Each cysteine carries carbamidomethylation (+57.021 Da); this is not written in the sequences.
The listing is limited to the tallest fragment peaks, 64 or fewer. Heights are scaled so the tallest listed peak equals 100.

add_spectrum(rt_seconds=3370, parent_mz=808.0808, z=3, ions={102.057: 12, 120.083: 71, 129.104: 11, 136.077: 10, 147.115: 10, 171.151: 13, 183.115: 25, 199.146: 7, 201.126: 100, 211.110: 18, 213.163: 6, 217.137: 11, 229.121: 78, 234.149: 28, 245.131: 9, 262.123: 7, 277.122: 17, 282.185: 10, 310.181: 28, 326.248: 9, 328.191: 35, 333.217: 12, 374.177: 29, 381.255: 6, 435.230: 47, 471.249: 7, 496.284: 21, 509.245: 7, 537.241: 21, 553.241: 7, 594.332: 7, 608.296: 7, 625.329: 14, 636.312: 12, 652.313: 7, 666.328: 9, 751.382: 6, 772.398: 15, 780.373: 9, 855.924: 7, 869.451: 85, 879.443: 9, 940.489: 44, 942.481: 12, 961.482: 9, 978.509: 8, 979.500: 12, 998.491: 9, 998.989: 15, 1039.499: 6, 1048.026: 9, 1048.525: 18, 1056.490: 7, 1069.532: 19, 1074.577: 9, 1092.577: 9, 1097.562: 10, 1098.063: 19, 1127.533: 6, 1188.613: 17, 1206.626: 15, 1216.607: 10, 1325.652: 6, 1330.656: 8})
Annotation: y1 at 147.115 | y2 at 234.149 | y3 at 333.217 | y4 at 496.284 | y5 at 625.329 | y6 at 772.398 | y7 at 869.451 | y7^2+ at 435.230 | y8 at 940.489 | y9 at 1069.532 | y10 at 1216.607 | y11 at 1330.656 | y17^2+ at 998.491 | y18^2+ at 1048.026 | y19^2+ at 1097.562 | b2 at 229.121 | b3 at 328.191 | b9 at 979.500 | b10 at 1092.577 | b11 at 1206.626 | y1-18 at 129.104 | y5-17 at 608.296 | y18-17^2+ at 1039.499 | b2-18 at 211.110 | b3-18 at 310.181 | b6-18 at 594.332 | b9-18 at 961.482 | b10-18 at 1074.577 | b11-18 at 1188.613 | a1 at 102.057 | a2 at 201.126 | internal-VV-28 at 171.151 | internal-VV at 199.146 | internal-PF-28 at 217.137 | internal-PF at 245.131 | internal-NF at 262.123 | internal-FE at 277.122 | internal-PFE at 374.177 | internal-PFEY at 537.241 | internal-PFEYV at 636.312 | imm(F) at 120.083 | imm(Y) at 136.077 | y17^2+ isotope at 998.989 | y18^2+ isotope at 1048.525 | y19^2+ isotope at 1098.063
Best match: EVVVNATHELNFEAPFEYVSK
Confidence in the match: 99%
Could also be: none
Calculated mass: 2421.1852 Da; Mass error: +14.6 ppm; Explained intensity: 85%; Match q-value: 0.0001; Source protein: UDP-N-acetylglucosamine 1-carboxyvinyltransferase (murA, A0AAW9JLJ6); Protein positions: 73-93; Taxon: Carnobacterium maltaromaticum

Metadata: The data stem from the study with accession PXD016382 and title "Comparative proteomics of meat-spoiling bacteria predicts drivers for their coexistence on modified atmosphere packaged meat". Sample details: material: bacterial cells; medium: meat simulation medium; time: exponential growth phase. Proteolysis was carried out with trypsin. Acquired on Q Exactive HF-X with HCD.